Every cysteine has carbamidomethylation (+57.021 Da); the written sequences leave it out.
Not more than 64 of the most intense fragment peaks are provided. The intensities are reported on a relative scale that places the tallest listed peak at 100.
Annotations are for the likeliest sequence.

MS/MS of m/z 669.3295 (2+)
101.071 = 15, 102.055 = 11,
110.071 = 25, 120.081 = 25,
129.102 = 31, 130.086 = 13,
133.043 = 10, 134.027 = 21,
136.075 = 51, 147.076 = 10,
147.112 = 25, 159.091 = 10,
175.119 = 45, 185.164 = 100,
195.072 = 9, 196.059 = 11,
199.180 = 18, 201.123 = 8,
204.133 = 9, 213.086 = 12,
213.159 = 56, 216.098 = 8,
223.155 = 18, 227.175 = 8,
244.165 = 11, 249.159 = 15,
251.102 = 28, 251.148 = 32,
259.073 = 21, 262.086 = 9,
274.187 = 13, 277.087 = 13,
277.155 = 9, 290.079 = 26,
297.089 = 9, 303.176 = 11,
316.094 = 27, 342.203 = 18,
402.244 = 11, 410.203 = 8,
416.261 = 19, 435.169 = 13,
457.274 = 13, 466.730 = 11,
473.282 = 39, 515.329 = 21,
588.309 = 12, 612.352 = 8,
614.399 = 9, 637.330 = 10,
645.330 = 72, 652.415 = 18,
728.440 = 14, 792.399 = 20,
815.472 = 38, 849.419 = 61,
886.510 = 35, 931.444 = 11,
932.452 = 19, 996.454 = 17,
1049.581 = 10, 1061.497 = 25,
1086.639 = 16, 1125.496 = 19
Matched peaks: 175.12 -> y1; 274.19 -> y2; 402.24 -> y3; 473.28 -> y4; 588.31 -> y5; 645.33 -> y6; 792.40 -> y7; 849.42 -> y8; 996.45 -> y9; 1125.50 -> y10; 213.16 -> b2; 342.20 -> b3; 932.45 -> y9-CH4SO; 1061.50 -> y10-CH4SO; 185.16 -> a2; 637.33 -> prec-CH4SO++; 101.07 -> Imm-Q; 102.06 -> Imm-E; 120.08 -> Imm-F
Proposed sequence: LVEM[Oxidation]GFGDAQVR, 0.99
Mods: oxidation on M4 | Elemental formula: C57H92N16O19S | Monoisotopic mass: 1336.6445 Da | Mass error: -0.1 ppm | Share of listed intensity explained: 44% | Bonds covered: 10 of 11 | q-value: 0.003 | Source protein: Ubiquitin-conjugating enzyme E2 27 (UBC27, Q9FI61) | Protein's organism: Arabidopsis thaliana | Precursor neutral mass: 1336.644 Da | Order taken from the database: L1-V2

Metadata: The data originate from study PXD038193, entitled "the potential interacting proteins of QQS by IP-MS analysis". Taxonomy: Arabidopsis thaliana. Sample conditions: material: anthers; time: flower stage 12-15; genotype: wild type; extract: anti-FLAG immunoprecipitation. Proteins were subjected to digestion with trypsin. Spectra were acquired by HCD fragmentation; the instrument was LTQ.